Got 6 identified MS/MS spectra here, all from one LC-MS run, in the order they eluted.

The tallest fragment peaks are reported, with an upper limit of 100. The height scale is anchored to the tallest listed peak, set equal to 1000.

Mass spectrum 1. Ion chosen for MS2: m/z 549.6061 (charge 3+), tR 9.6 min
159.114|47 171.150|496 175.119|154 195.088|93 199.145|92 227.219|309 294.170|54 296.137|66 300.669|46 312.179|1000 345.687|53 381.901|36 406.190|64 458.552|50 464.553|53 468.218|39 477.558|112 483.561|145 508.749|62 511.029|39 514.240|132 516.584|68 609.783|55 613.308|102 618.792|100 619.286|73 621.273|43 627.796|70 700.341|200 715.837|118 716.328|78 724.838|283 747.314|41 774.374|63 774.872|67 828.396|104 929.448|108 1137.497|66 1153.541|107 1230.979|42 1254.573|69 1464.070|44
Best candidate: VVGHTSHTQSVSDHR - 0.99
Precursor error: +2.7 ppm
Ions assigned:
312.179,y2
171.150,a2
724.838,y13++
700.341,y6
175.119,y1
483.561,y13+++
514.240,y4
715.837,y13-H2O++
929.448,y8
1153.541,y10
828.396,y7
613.308,y5
618.792,y11-H2O++
195.088,GH internal
199.145,b2
716.328,y13-NH3++
619.286,y11-NH3++
627.796,y11++
516.584,y14+++
774.872,y14++ M+1
296.137,GHT internal
406.190,y7-NH3++
774.374,y14++
508.749,b10-H2O++
294.170,y2-H2O
464.553,y12+++

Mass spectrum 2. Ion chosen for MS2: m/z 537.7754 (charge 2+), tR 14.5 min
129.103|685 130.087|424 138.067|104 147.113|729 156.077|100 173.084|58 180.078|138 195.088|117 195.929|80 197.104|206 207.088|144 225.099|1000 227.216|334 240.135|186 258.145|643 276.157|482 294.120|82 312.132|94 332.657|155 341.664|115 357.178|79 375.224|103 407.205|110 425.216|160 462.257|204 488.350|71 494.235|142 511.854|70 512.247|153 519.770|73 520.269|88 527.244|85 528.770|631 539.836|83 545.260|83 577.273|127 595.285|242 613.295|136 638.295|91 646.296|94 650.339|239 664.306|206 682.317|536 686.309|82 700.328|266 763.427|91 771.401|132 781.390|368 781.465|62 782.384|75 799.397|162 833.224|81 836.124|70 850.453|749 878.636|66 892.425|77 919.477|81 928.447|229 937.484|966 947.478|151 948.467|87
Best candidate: HSSLSTSVEK - 0.99
Precursor error: +0.9 ppm
Ions assigned:
225.099,b2
937.484,y9
850.453,y8
147.113,y1
129.103,y1-H2O
258.145,y2-H2O
528.770,prec-H2O++
682.317,b7-H2O
276.157,y2
130.087,y1-NH3
781.390,b8-H2O
700.328,b7
595.285,b6-H2O
650.339,y6
928.447,b9
197.104,a2
462.257,y4
799.397,b8
425.216,b4
512.247,b5
207.088,b2-H2O
494.235,b5-H2O
613.295,b6
771.401,a8
341.664,b7-H2O++
407.205,b4-H2O
375.224,y3
312.132,b3
763.427,y7
294.120,b3-H2O
919.477,y9-H2O

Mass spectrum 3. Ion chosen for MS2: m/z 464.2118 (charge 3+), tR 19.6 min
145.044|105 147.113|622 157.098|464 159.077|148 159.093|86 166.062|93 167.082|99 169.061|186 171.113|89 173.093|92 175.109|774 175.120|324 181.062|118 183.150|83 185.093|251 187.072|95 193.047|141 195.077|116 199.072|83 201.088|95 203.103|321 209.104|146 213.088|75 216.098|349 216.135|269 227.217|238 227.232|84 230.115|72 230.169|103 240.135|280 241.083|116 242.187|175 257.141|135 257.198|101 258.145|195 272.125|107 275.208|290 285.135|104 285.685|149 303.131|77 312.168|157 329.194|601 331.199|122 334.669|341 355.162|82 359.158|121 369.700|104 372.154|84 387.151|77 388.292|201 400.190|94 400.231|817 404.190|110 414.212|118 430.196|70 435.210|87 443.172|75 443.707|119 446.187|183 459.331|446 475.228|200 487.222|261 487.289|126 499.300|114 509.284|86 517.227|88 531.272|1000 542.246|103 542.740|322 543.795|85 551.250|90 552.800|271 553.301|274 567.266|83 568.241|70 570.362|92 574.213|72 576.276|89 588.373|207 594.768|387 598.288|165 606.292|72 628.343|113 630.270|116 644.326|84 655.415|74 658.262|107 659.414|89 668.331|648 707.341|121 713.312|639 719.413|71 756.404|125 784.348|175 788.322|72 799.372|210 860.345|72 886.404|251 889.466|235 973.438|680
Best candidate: TTSQSSMHMAPGR - 0.99
Precursor error: +0.5 ppm
Ions assigned:
531.272,y5
400.231,y4
175.109,a2
973.438,y9
668.331,y6
329.194,y3
594.768,y11++
216.098,SQ internal
334.669,y6++
175.120,y1
542.740,y10-NH3++
203.103,b2
487.222,y9++
185.093,b2-H2O
886.404,y8
799.372,y7
312.168,y3-NH3
443.707,y8++
272.125,b3-H2O
542.246,y10-H2O++
400.190,y7++
551.250,y10++
303.131,SQS internal
443.172,SSMH internal

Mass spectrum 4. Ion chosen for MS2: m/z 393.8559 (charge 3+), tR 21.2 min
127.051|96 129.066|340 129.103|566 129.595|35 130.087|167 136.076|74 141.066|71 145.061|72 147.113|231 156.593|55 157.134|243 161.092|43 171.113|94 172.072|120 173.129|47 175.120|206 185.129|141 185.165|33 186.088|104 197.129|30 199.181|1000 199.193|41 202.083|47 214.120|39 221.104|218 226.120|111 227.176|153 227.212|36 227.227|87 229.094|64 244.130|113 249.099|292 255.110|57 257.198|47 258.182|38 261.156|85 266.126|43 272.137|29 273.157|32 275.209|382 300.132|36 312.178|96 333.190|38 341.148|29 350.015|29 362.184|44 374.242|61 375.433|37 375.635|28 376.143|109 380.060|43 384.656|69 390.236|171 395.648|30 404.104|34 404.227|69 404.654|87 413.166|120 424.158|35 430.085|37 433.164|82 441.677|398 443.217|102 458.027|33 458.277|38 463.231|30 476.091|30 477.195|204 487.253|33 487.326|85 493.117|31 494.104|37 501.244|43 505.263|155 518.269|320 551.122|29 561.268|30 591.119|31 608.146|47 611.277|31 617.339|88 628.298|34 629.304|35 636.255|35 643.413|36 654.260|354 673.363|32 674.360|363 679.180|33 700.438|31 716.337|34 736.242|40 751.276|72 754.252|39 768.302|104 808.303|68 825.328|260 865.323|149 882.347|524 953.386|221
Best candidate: IIAGGNC[+45.9877]DDKK - 0.90
Ions assigned:
199.181,a2
129.103,y1-H2O
882.347,y8
441.677,y8++
275.209,y2
654.260,y5
129.066,AG internal
825.328,y7
157.134,IA-CO internal
147.113,y1
953.386,y9
477.195,y9++
390.236,y3
130.087,y1-NH3
505.263,y4
227.176,b2
865.323,y8-NH3
185.129,IA internal
172.072,GN internal
413.166,y7++
244.130,y4-H2O++
376.143,y6-NH3++
768.302,y6
186.088,AGG internal
404.654,y7-NH3++
433.164,y8-NH3++
751.276,y6-NH3
384.656,y6++
808.303,y7-NH3
229.094,GGN internal
257.198,y2-H2O
380.060,C[+45.9877]DD internal
258.182,y2-NH3
494.104,NC[+45.9877]DD internal
300.132,AGGN internal
636.255,y5-H2O
129.595,y2-NH3++
487.253,y4-H2O

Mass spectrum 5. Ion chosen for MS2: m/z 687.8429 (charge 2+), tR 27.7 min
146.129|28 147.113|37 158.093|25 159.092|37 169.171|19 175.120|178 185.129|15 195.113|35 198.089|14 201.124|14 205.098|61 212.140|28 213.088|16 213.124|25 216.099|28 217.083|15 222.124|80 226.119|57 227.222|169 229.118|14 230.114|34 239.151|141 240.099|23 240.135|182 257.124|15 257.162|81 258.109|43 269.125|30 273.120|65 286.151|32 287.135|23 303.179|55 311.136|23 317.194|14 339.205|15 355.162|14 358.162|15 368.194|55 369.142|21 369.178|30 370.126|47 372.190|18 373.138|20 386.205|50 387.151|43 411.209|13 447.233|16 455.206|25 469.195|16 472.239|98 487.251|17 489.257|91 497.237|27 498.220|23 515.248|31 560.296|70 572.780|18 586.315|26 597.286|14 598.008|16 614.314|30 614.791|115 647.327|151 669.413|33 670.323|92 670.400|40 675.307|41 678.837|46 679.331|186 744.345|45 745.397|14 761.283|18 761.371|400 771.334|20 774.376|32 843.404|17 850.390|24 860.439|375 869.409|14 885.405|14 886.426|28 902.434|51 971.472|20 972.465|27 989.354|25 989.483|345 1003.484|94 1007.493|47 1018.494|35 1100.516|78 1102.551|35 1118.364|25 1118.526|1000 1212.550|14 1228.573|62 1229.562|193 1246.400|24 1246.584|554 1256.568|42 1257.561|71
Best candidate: KQEEVNSAWQR - 0.99
Precursor error: +1.8 ppm
Ions assigned:
1118.526,y9
1246.584,y10
761.371,y6
860.439,y7
989.483,y8
1229.562,y10-NH3
679.331,prec-NH3++
240.135,b2-NH3
175.120,y1
647.327,y5
239.151,b2-H2O
614.791,y10-H2O++
489.257,y3
257.162,b2
1100.516,y9-H2O
560.296,y4
273.120,NSA internal
1228.573,y10-H2O
303.179,y2
368.194,b3-H2O
386.205,b3
678.837,prec-H2O++
744.345,y6-NH3
258.109,QE internal
387.151,QEE internal
159.092,imm W
230.114,QE-CO internal
286.151,y2-NH3
515.248,b4
369.178,b3-NH3
614.314,b5
886.426,b8
497.237,b4-H2O
972.465,y8-NH3
158.093,y1-NH3
240.099,QE-H2O internal
498.220,b4-NH3
369.142,QEE-H2O internal
971.472,y8-H2O
372.190,VNSA internal
487.251,a4
358.162,EEV internal
201.124,EV-CO internal
869.409,b8-NH3
229.118,EV internal
597.286,b5-NH3

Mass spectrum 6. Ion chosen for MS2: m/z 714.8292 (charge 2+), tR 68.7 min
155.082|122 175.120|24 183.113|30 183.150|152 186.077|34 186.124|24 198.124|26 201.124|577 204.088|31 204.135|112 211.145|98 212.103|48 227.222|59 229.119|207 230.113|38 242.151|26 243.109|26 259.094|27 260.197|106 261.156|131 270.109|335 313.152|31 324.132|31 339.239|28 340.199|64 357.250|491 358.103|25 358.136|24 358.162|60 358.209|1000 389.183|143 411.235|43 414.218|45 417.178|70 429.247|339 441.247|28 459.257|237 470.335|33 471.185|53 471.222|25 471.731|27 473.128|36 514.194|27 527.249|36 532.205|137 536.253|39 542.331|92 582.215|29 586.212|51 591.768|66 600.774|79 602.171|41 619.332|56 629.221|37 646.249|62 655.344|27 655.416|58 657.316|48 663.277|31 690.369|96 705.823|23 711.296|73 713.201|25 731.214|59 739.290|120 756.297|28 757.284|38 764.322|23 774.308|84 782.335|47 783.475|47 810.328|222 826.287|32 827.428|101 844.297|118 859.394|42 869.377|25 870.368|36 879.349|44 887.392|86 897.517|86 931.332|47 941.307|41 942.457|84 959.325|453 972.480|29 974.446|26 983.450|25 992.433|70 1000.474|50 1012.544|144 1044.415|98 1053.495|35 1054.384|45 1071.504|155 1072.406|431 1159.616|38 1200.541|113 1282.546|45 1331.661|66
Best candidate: DLEEDHAC[+45.9877]IPLK - 0.90
Ions assigned:
201.124,a2
357.250,y3
959.325,b8
1072.406,b9
810.328,b7
229.119,b2
1071.504,y9
183.150,IP-CO internal
739.290,b6
1200.541,y10
260.197,y2
827.428,y7
211.145,IP internal
1044.415,a9
690.369,y6
942.457,y8
600.774,y10++
711.296,a6
591.768,y10-H2O++
358.162,b3
619.332,y5
471.185,HAC[+45.9877]I internal
657.316,y11++
782.335,a7
931.332,a8
1282.546,b11
414.218,y7++
941.307,b8-H2O
536.253,y9++
527.249,y9-H2O++
473.128,DHAC[+45.9877] internal
1053.495,y9-H2O
470.335,y4
324.132,DHA internal
339.239,y3-H2O
471.731,y8++
259.094,EE internal
358.103,HAC[+45.9877] internal
705.823,prec-H2O++

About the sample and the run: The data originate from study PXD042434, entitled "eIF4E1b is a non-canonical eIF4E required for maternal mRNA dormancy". Taxonomy: Danio rerio. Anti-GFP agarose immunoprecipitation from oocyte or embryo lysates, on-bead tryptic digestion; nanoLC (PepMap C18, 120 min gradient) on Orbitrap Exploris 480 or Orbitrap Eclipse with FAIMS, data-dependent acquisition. enzyme=trypsin. Peptides were fragmented with HCD.